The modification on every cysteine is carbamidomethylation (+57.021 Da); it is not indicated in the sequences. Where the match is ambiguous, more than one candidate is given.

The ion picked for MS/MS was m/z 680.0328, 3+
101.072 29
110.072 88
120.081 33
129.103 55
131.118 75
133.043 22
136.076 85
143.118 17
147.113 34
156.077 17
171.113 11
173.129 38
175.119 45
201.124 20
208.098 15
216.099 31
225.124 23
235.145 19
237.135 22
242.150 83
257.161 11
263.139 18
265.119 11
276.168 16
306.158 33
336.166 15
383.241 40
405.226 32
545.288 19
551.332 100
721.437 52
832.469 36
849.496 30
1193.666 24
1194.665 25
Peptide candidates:
1) LQATCASLGSSIQGLPAHVK (confidence 0.90)
Chemical formula: C87H148N26O28S; Source protein: Perilipin 3 (PLIN3, A0A9L0SRM1); Taxon: Equus caballus; Precursor neutral mass: 2037.077 Da
Fragment ions: y1 +K 147.113, y3 +HV 383.241, y5 +PA 551.332, y5++ 276.168, y7 +GL 721.437, y8 +Q 849.496, y12 1193.666, b2 +LQ 242.150, y1-H2O 129.103, y8-NH3 832.469, b2-NH3 225.124, internal LG-CO 143.118, internal LG 171.113, internal SL-CO 173.129, internal SL 201.124, internal HV 237.135, internal PAH 306.158, internal PAHV 405.226, immonium Q 101.072, immonium H 110.072, immonium C(cam) 133.043, y12 isotope 1194.665

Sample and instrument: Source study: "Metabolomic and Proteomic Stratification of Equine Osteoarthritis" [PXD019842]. The sample is from Equus caballus. Digestion of the proteins employed trypsin. Instrument = Q Exactive.